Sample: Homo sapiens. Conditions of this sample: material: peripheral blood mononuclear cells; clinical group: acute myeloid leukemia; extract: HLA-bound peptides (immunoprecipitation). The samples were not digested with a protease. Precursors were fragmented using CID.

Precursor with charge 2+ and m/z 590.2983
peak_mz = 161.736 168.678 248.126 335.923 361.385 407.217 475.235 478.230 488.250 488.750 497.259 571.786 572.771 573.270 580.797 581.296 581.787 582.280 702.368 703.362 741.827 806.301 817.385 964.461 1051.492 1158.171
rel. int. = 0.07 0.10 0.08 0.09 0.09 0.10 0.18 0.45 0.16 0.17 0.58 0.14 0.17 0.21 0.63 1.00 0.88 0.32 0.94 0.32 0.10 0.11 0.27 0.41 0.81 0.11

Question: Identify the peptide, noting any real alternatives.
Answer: KSFDNIRNW 0.99

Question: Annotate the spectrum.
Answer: 475.235 -> y3; 702.368 -> y5; 817.385 -> y6; 964.461 -> y7; 1051.492 -> y8; 478.230 -> b4; 488.250 -> b8^2; 581.296 -> prec-H2O^2; 581.787 -> prec-NH3^2; 488.750 -> b8^2+i

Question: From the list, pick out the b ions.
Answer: b4 and b8.